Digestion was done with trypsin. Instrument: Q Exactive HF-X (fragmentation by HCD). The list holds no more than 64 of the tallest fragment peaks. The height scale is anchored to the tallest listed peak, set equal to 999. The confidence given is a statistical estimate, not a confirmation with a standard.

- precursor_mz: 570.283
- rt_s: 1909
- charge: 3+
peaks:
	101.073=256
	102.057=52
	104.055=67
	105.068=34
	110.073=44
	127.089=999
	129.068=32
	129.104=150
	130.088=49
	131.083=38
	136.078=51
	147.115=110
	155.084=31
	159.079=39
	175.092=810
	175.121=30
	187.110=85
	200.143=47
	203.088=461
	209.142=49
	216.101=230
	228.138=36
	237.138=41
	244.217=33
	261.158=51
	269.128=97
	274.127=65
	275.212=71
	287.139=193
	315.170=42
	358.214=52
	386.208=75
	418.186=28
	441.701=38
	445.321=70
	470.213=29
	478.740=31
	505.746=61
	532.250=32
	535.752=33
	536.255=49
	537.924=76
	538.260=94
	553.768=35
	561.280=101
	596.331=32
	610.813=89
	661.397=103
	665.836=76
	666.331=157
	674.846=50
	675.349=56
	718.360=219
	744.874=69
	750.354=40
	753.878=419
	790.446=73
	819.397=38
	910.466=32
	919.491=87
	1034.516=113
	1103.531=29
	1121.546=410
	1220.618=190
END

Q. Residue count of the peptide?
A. It contains 16 residues.

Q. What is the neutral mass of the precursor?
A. Multiplying (m/z − 1.00728) by 3 gives a neutral mass of 1707.827 Da.

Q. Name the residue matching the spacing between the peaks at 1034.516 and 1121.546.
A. The spacing of 87.030 matches serine (S), whose residue mass is 87.032.

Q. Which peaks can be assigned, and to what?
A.
- 147.115: y1 +K
- 275.212: y2 +K
- 445.321: y4 +GL
- 661.397: y6 +SE
- 790.446: y7 +E
- 919.491: y8 +E
- 1034.516: y9 +D
- 1121.546: y10 +S
- 561.280: y10 2+
- 1220.618: y11 +V
- 610.813: y11 2+
- 674.846: y12 2+ +Q
- 718.360: y13 2+ +S
- 753.878: y14 2+ +A
- 819.397: y15 2+ +M
- 203.088: b2 +AM
- 274.127: b3 +A
- 129.104: y1-H2O
- 130.088: y1-NH3
- 1103.531: y10-H2O
- 665.836: y12-H2O 2+
- 666.331: y12-NH3 2+
- 744.874: y14-H2O 2+
- 175.092: a2
- 131.083: internal-AS-CO
- 159.079: internal-AS
- 187.110: internal-VS
- 200.143: internal-QV-CO
- 216.101: internal-SQ
- 228.138: internal-QV
- 269.128: internal-ASQ-H2O
- 287.139: internal-ASQ
- 315.170: internal-SQV
- 386.208: internal-ASQV
- 101.073: Imm-Q
- 102.057: Imm-E
- 104.055: Imm-M
- 675.349: y12 2+ iso1

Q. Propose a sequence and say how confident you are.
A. AMASQVSDEESEGLKK
Posterior probability: 99%
Lower-ranked matches: none

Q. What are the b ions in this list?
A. b2 and b3.